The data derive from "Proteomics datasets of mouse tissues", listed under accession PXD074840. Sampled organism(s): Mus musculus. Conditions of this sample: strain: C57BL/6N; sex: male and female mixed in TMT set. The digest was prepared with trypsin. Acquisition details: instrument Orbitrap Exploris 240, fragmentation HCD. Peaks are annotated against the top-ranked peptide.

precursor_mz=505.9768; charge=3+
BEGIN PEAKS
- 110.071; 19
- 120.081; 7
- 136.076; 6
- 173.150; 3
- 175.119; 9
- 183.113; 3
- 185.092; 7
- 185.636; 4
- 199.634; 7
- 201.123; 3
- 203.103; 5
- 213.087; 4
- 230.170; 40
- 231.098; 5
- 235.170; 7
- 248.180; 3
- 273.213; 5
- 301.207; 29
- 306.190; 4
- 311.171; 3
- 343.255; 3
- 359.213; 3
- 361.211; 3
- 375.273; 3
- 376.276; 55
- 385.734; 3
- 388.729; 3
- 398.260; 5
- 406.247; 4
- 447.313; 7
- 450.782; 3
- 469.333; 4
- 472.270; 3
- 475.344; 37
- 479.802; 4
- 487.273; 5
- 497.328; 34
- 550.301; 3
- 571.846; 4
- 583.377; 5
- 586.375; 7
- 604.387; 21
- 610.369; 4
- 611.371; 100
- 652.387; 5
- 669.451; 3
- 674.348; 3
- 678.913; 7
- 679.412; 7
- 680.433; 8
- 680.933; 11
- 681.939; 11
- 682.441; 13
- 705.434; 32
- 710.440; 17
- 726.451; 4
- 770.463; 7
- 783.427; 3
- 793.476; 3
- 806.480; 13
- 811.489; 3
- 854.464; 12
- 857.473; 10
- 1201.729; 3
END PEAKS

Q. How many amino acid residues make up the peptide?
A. Peptide length = 10 residues.

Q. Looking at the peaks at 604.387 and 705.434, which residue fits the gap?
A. With a residue mass of 101.048, threonine (T) matches the gap of 101.047.

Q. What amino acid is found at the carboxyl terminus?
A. Lysine, symbol K.

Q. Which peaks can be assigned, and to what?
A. 376.276 is y1+, 475.344 is y2+, 604.387 is y3+, 705.434 is y4+, 806.480 is y5+, 301.207 is b1+, 398.260 is b2+, 497.328 is b3+, 611.371 is b4+, 710.440 is b5+, 811.489 is b6+, 586.375 is y3-H2O+, 793.476 is b6-H2O+, 273.213 is a1+, 469.333 is a3+, 583.377 is a4+, 682.441 is a5+, 183.113 is internal-VT-H2O, 185.092 is internal-TT-H2O, 201.123 is internal-VT, 203.103 is internal-TT, 213.087 is internal-TE-H2O, 231.098 is internal-TE, 311.171 is internal-PVN, 230.170 is whole tag

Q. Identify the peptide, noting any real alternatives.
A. [TMT6plex]-APVNVTTEVK[TMT6plex]
Estimated confidence: 0.99